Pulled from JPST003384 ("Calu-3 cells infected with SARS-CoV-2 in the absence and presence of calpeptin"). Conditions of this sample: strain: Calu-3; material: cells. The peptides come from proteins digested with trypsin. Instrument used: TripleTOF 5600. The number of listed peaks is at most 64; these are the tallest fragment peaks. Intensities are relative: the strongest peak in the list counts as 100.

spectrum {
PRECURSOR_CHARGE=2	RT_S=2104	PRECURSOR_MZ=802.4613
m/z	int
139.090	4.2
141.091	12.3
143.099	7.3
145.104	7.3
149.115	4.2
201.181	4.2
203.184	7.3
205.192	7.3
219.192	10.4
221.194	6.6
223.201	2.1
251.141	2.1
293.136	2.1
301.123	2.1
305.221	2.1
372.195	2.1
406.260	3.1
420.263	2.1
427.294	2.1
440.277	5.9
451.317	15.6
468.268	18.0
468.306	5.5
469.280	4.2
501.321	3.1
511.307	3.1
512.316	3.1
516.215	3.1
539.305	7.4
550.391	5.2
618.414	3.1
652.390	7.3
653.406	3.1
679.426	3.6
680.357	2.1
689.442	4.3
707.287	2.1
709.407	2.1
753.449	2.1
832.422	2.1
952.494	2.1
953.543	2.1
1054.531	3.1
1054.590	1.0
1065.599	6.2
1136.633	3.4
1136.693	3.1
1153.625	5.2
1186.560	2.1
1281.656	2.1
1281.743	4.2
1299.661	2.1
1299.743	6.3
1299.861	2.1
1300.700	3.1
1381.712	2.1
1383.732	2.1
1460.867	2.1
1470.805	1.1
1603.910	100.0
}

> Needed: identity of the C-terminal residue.
K, lysine.

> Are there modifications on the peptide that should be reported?
Yes, it is modified: an iTRAQ 8-plex tag on the N-terminus and an iTRAQ 8-plex tag on K9.

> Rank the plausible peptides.
1. [iTRAQ8plex]-YALTGDEVK[iTRAQ8plex] 0.99

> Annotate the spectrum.
440.277 (a1), 451.317 (y1), 468.268 (b1), 539.305 (b2), 550.391 (y2), 652.390 (b3), 679.426 (y3), 753.449 (b4), 1054.531 (b7), 1065.599 (y7), 1136.633 (y8), 1153.625 (b8), 1603.910 (prec)